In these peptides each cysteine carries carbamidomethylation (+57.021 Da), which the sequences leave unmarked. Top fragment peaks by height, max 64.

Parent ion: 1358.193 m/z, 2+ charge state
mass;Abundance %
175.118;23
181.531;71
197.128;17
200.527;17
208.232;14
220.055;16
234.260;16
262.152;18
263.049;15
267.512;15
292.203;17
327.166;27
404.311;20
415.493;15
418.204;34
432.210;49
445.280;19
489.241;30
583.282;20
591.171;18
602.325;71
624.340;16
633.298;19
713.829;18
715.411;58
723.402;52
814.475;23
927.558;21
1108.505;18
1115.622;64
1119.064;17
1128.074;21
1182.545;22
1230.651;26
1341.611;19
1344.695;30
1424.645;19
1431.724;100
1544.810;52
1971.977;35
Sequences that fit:
- FLEAPVSGNQQLSNDGMLVILAAGDR	0.99
PTMs: none | Chemical formula: C117H191N33O39S | Explained intensity: 55% | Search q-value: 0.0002 | Protein: Cytokine-like nuclear factor N-PAC (GLYR1, Q49A26) | Residues: 382-407 | Taxon: Homo sapiens | Precursor neutral mass: 2714.371 Da
Labelled peaks:
175.118 y(1)
418.204 y(4)
489.241 y(5)
602.325 y(6)
715.411 y(7)
814.475 y(8)
927.558 y(9)
1115.622 y(11)
1230.651 y(12)
1344.695 y(13)
1431.724 y(14)
1544.810 y(15)
1971.977 y(19)
1128.074 y(22)^2+
1119.064 y(22)-H2O^2+
197.128 PV internal
583.282 PVSGNQ internal

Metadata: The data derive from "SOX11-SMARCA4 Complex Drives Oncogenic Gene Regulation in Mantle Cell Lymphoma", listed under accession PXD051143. The biological source of the sample is Homo sapiens. Recorded for this sample: strain: JVM2; material: nuclear protein extract; genotype: BioID2-SOX11 fusion; treatment: doxycycline 0.1 ug/mL and biotin 50 uM; time: 24 h; extract: streptavidin pull-down of biotinylated proteins. The protease here was trypsin. Fragment spectra were generated by HCD and measured on Orbitrap Fusion Lumos.